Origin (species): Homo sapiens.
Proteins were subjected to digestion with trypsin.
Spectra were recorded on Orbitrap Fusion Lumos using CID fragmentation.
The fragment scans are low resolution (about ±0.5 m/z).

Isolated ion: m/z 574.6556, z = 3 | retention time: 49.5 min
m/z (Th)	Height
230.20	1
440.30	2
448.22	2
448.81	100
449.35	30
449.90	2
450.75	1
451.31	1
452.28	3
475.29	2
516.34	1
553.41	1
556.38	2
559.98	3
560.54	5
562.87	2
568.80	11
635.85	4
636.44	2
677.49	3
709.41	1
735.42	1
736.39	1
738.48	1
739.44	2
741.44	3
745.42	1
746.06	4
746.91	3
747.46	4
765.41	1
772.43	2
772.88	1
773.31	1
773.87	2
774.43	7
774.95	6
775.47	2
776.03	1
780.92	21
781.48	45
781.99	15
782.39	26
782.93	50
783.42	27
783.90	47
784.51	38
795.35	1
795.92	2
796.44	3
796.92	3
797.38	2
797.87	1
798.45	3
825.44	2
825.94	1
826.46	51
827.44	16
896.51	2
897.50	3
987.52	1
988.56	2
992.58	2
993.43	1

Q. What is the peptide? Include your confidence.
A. [TMTpro]-FTTGDAMSK[TMTpro]R
ID confidence: fairly confident, 95%

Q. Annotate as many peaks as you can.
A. 448.81 (y_5++), 635.85 (y_9++), 452.28 (b_1), 826.46 (b_5), 897.50 (b_6), 774.43 (b_9++), 677.49 (y_3-NH3), 568.80 (parent-H2O+++), 827.44 (b_5 13C)